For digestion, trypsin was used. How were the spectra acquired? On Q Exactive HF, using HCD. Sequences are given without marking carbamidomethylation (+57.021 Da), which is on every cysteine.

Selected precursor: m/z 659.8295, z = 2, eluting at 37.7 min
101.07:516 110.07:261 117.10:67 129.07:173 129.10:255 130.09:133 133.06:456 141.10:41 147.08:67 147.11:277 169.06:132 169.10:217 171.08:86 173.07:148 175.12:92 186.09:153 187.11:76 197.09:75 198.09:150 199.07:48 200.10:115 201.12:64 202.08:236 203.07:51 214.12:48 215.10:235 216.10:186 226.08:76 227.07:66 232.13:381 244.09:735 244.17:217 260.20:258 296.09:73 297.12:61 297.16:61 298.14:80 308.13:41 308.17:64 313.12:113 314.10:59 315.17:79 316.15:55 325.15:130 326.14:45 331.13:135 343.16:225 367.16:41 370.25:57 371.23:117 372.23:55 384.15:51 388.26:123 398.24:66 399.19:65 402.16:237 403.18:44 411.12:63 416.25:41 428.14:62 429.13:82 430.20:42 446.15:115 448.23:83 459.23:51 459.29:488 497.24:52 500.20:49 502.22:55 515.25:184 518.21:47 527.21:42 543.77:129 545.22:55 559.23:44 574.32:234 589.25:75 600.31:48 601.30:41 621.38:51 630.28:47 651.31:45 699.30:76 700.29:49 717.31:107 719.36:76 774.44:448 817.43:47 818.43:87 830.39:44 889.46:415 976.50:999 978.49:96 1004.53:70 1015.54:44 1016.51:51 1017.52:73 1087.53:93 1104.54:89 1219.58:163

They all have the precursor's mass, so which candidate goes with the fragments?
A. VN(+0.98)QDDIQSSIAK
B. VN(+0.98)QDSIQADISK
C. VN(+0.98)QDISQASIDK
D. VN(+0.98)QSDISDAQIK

D, sequence VN(+0.98)QSDISDAQIK. Matches among the b and y ions: 6 for A, 8 for B, 6 for C and 14 for D.

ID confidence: 98%
Ions assigned:
m/z 147.11: y1+
m/z 260.20: y2+
m/z 388.26: y3+
m/z 459.29: y4+
m/z 574.32: y5+
m/z 774.44: y7+
m/z 889.46: y8+
m/z 976.50: y9+
m/z 1104.54: y10+
m/z 1219.58: y11+
m/z 215.10: b2+
m/z 343.16: b3+
m/z 430.20: b4+
m/z 545.22: b5+
m/z 129.10: y1-H2O+
m/z 130.09: y1-NH3+
m/z 370.25: y3-H2O+
m/z 371.23: y3-NH3+
m/z 1087.53: y10-NH3+
m/z 543.77: y10-H2O++
m/z 197.09: b2-H2O+
m/z 325.15: b3-H2O+
m/z 326.14: b3-NH3+
m/z 527.21: b5-H2O+
m/z 187.11: a2+
m/z 315.17: a3+
m/z 298.14: internal SDI-H2O
m/z 313.12: internal N(+0.98)QS-H2O
m/z 316.15: internal SDI
m/z 331.13: internal N(+0.98)QS
m/z 402.16: internal SDAQ
m/z 446.15: internal N(+0.98)QSD
m/z 101.07: Imm-Q